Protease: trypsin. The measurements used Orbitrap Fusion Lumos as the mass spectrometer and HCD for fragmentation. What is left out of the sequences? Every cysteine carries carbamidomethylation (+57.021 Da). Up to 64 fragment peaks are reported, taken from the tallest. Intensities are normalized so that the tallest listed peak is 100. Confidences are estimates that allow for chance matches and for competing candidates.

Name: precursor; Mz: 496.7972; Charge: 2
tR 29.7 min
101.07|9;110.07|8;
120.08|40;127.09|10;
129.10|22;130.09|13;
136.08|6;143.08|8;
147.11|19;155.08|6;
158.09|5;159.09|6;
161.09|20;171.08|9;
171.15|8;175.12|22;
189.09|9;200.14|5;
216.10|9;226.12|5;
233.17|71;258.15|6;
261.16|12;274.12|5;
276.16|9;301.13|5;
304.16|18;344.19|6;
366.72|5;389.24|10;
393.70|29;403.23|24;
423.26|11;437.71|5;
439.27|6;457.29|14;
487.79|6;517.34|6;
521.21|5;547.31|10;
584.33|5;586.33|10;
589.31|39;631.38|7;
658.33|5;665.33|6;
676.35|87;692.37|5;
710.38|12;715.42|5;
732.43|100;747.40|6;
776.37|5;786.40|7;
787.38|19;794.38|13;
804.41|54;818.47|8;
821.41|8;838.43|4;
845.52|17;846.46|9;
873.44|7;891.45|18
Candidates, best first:
1) FITNKLEK (prob. 0.99)
Modifications: none | Molecular formula: C46H77N11O13 | Bonds covered: 7 of 7 | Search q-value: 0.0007 | Measured neutral mass: 991.580 Da | Order taken from the database: none
Peak annotations: 120.08 immonium F; 129.10 y1-H2O; 130.09 y1-NH3; 147.11 y1; 233.17 a2; 258.15 y2-H2O; 261.16 b2; 276.16 y2; 344.19 TNK internal; 366.72 y6^2; 389.24 y3; 423.26 y7^2; 487.79 p-H2O^2; 517.34 y4; 631.38 y5; 732.43 y6; 845.52 y7
Looks chimeric with: TSQSWVER, 2+, precursor 496.75. Ions: 175.12 y1; 189.09 b2; 304.16 y2; 403.23 y3; 589.31 y4; 676.35 y5; 804.41 y6